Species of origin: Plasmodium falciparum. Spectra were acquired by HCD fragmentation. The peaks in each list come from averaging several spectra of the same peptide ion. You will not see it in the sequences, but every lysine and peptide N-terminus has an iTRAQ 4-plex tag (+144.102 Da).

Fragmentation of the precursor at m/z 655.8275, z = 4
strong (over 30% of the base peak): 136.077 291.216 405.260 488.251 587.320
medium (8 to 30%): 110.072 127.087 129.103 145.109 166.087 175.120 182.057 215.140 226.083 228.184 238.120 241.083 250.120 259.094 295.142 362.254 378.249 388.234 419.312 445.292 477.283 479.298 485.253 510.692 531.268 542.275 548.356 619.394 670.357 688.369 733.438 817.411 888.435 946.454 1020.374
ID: IHTPFGGDNYNQELEENINK
Probability: 60%
Alternative assignments: none of these (prob. 40%)
Ions assigned: 110.072 immonium H | 136.077 immonium Y | 145.109 whole tag | 291.216 y1 | 388.234 y2-NH3 | 405.260 y2 | 485.253 b8++ | 542.275 b9++ | 817.411 y12-H2O++